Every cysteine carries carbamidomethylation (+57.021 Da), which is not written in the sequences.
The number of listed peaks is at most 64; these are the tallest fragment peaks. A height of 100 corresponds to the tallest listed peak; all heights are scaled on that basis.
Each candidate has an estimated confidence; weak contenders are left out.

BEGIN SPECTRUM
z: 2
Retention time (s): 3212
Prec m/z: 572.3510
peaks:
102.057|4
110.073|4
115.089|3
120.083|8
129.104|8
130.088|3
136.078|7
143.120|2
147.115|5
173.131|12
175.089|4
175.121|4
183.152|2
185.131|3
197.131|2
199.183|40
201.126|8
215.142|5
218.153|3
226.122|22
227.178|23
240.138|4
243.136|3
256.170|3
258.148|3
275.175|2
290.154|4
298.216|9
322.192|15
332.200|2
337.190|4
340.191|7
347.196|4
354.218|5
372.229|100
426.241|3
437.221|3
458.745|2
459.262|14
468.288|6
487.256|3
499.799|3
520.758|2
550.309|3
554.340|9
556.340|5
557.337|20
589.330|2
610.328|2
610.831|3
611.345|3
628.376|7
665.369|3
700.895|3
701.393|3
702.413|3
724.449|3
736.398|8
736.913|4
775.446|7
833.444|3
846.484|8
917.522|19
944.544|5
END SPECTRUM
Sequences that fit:
1) LLAAFAPIEKA: 99%
Modified residues: none
Formula: C55H90N12O14
Calculated mass: 1142.6699 Da
Error: +15.3 ppm
Explained intensity: 39%
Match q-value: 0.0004
Neutral mass: 1142.687 Da
Stretches of unproven order: P7-I8, K10-A11
Ion assignments: 218.153 = y2, 347.196 = y3, 557.337 = y5, 628.376 = y6, 775.446 = y7, 846.484 = y8, 917.522 = y9, 459.262 = y9^2+, 227.178 = b2, 298.216 = b3, 201.126 = y2-17, 611.345 = y6-17, 199.183 = a2, 256.170 = LAA internal, 290.154 = AAF internal, 340.191 = PIE internal, 468.288 = PIEK internal, 102.057 = immonium E, 120.083 = immonium F

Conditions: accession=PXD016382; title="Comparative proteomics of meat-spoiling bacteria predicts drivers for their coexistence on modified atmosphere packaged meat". The sample: material: bacterial cells; medium: meat simulation medium; time: exponential growth phase. Proteolysis was carried out with trypsin. Fragmentation was carried out by HCD, with Q Exactive HF-X as the instrument.